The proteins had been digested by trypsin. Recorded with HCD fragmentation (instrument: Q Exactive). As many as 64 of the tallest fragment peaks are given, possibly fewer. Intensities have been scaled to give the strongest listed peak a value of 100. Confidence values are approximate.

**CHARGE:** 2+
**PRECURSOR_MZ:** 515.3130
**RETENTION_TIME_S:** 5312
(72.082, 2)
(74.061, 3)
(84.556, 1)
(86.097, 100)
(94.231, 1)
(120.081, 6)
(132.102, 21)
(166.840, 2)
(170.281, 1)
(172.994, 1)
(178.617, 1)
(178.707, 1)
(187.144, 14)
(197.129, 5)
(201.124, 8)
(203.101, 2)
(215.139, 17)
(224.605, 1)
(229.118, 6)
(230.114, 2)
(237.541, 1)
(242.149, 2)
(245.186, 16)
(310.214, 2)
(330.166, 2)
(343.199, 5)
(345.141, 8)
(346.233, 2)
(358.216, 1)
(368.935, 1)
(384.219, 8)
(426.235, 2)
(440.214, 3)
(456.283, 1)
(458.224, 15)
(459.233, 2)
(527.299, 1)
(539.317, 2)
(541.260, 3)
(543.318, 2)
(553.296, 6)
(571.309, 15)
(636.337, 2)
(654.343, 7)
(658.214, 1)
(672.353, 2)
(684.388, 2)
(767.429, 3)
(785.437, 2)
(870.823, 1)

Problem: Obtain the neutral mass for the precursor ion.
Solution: 1028.611 Da, the result of (m/z minus 1.00728) times 2.

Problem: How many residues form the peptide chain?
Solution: The peptide has 10 residues.

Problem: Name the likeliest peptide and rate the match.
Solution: IDTGALITLL (very high, 99%)

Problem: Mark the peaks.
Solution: immonium T at 74.061; immonium L/I at 86.097; y1 at 132.102; int(IT-CO) at 187.144; int(IT-H2O) at 197.129; a2 at 201.124; int(IT) at 215.139; b2 at 229.118; int(TGA) at 230.114; int(GAL) at 242.149; y2 at 245.186; b3 at 330.166; int(TGAL) at 343.199; int(DTGA) at 345.141; y3 at 346.233; b5-H2O at 440.214; b5 at 458.224; b6-H2O at 553.296; b6 at 571.309; b7 at 684.388; b8-H2O at 767.429; b8 at 785.437

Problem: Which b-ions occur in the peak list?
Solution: b2, b3, b5, b6, b7 and b8.

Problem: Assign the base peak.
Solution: Ion: immonium L/I. m/z: 86.097. Corresponds to the immonium ion of leucine or isoleucine.

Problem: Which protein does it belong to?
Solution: EF-hand domain-containing protein (PSYICH_LOCUS14767, A0A9P0D530), residues 178 to 187.